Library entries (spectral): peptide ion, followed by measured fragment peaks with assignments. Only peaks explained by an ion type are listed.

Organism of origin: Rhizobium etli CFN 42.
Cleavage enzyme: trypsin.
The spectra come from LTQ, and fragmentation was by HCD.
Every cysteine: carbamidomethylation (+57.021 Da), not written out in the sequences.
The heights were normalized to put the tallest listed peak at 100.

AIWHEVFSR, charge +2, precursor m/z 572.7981
  110.0717|20 = Imm-H
  157.1341|43 = a2
  159.0922|54 = Imm-W
  175.1195|41 = y1
  185.1291|14 = b2
  324.1465|19 = WH internal
  387.6994|64 = y6^2
  409.2206|10 = y3
  472.2261|42 = y7-NH3^2
  480.7393|67 = y7^2
  508.2918|23 = y4
  537.2816|7 = y8^2
  637.3327|71 = y5
  718.3759|100 = b6-H2O
  774.3915|78 = y6
  960.4690|55 = y7
Reliability: 99%